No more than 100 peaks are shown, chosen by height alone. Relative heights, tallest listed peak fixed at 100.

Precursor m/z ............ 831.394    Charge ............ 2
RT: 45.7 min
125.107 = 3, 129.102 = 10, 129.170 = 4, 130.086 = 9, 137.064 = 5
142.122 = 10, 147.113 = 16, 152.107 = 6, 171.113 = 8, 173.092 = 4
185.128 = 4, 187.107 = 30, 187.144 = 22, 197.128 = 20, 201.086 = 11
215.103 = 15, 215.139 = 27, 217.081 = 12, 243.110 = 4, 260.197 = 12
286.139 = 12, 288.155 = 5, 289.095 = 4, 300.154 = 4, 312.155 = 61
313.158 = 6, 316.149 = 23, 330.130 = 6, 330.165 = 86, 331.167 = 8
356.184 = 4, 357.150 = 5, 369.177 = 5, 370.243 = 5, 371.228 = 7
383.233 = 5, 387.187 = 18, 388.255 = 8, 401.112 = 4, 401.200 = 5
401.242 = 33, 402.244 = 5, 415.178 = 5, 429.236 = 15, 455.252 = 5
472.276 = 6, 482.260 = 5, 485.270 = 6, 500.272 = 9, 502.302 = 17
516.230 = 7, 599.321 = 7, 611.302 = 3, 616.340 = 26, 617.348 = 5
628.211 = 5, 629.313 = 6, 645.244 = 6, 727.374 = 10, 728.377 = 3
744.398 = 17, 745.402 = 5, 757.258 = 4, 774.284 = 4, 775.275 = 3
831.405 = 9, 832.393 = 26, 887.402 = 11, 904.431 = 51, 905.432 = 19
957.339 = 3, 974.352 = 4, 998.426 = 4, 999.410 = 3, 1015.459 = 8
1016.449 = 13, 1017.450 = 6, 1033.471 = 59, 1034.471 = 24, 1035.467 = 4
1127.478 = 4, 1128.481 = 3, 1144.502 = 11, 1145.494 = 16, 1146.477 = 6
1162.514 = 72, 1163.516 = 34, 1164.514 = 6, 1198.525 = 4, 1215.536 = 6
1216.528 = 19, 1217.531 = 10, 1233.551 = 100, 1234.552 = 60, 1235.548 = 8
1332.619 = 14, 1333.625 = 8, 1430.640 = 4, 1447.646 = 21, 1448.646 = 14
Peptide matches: {"LTDVAEEC(cam)QNNQLK": "near certain"}
Modifications: carbamidomethylation on C8
Elemental formula: C67H112N20O27S
Calculated monoisotopic mass: 1660.7726 Da
Cleavages seen: 12 of 13
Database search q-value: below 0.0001
Measured neutral mass: 1660.773 Da
Stretches of unproven order: L1-T2
Assignments:
- 1233.551: y10
- 330.165: b3
- 1162.514: y9
- 312.155: b3-18
- 1234.552: y10+i
- 1033.471: y8
- 904.431: y7
- 1163.516: y9+i
- 401.242: a4
- 187.107: DV-28 internal
- 215.139: b2
- 616.340: y5
- 1034.471: y8+i
- 316.149: TDV internal
- 187.144: a2
- 1447.646: y12
- 197.128: b2-18
- 905.432: y7+i
- 1216.528: y10-17
- 387.187: TDVA internal
- 502.302: y4
- 744.398: y6
- 147.113: y1
- 1145.494: y9-17
- 429.236: b4
- 215.103: DV internal
- 1448.646: y12+i
- 1332.619: y11
- 1016.449: y8-17
- 260.197: y2
- 286.139: DVA internal
- 217.081: TD internal
- 201.086: AE internal
- 1144.502: y9-18
- 887.402: y7-17
- 727.374: y6-17
- 1217.531: y10-17+i
- 129.102: y1-18
- 130.086: y1-17
- 500.272: b5
- 171.113: VA internal
- 331.167: b3+i
- 1235.548: y10+2i
- 388.255: y3
- 1015.459: y8-18
- 1333.625: y11+i
- 371.228: y3-17
- 472.276: a5
- 1215.536: y10-18
- 313.158: b3-18+i
- 330.130: AEE internal
- 629.313: b6
- 485.270: y4-17
- 1017.450: y8-17+i
- 1164.514: y9+2i
- 370.243: y3-18
- 617.348: y5+i
- 357.150: QNN internal
- 482.260: b5-18
- 402.244: a4+i
- 745.402: y6+i
- 300.154: VAE internal
- 289.095: C(cam)Q internal
- 173.092: AE-28 internal
- 243.110: QN internal
- 1035.467: y8+2i
- 611.302: b6-18
- 728.377: y6-17+i

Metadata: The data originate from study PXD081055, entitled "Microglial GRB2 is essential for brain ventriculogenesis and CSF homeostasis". The sample is from Mus musculus. The sample: material: whole brain; genotype: microglia-specific Grb2 knockout (Cx3cr1-Cre Grb2 fl/fl); health: hydrocephalus. The protease used was trypsin. Acquisition: HCD on Q Exactive Plus.